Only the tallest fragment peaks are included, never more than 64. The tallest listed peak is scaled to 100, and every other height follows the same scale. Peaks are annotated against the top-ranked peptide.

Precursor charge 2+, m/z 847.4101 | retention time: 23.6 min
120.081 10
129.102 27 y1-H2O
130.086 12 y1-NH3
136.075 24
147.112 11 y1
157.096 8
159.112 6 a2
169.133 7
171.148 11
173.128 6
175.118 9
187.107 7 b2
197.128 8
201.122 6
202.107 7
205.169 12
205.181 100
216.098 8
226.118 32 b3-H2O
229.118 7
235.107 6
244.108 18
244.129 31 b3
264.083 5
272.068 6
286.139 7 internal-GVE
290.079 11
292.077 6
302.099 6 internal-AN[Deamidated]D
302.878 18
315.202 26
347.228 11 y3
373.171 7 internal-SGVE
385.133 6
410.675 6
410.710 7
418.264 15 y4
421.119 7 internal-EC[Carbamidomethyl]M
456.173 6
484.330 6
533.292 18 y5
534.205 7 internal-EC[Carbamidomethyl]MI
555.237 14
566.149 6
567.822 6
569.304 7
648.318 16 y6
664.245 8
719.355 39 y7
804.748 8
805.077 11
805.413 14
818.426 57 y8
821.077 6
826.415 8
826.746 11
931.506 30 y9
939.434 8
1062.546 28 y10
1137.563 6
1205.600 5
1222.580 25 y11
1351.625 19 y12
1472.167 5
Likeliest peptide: VSGVEC[Carbamidomethyl]MIVAN[Deamidated]DATVK
Confidence: firm
Modified residues: carbamidomethylation on C6 and deamidation on N11
Calculated mass: 1692.8063 Da
Precursor mass error: -0.4 ppm
Bonds covered: 13 of 15
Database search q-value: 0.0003
Observed mass: 1692.806 Da
Residues the ladder does not order: V1-S2, T14-V15

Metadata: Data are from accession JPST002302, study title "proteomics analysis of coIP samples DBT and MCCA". The sample was obtained from Mus musculus. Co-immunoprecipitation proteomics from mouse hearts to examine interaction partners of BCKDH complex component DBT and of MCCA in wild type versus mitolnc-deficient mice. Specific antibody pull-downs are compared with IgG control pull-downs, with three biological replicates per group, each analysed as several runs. Recorded for this sample: treatment: anti-MCCA antibody pull-down. The proteins underwent trypsin digestion. Acquired on Q Exactive with HCD.